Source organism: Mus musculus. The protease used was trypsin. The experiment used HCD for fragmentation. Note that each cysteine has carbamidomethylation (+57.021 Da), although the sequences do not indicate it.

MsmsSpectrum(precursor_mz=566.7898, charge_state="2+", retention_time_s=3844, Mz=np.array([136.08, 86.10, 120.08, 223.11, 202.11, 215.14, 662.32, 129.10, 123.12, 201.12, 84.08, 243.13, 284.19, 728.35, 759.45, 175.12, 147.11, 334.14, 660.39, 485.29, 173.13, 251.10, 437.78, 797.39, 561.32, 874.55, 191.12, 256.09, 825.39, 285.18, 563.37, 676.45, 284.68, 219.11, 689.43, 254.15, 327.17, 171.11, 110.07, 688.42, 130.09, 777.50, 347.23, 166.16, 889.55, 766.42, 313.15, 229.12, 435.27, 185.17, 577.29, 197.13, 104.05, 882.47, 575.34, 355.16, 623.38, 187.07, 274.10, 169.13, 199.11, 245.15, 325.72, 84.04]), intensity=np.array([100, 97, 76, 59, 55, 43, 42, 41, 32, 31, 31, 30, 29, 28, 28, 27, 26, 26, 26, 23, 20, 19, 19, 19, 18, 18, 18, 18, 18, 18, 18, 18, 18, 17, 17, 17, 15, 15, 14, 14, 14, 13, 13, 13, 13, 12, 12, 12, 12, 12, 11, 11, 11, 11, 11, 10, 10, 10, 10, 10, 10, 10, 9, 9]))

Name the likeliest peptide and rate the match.
SYMQYLSLK (95%)

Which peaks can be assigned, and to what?
84.04 (Q-17 immonium), 84.08 (K-17 immonium), 86.10 (L/I immonium), 104.05 (M immonium), 129.10 (y1-18), 130.09 (y1-17), 136.08 (Y immonium), 147.11 (y1), 223.11 (a2), 251.10 (b2), 347.23 (y3), 623.38 (y5)

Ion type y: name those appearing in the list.
y1, y3 and y5.

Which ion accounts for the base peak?
The identity of the m/z 136.08 peak is Y immonium: the immonium ion of tyrosine.

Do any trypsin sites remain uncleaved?
The peptide contains none.

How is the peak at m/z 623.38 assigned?
m/z 623.38 is due to y5, that is, the last 5 residues (YLSLK), charge 1+.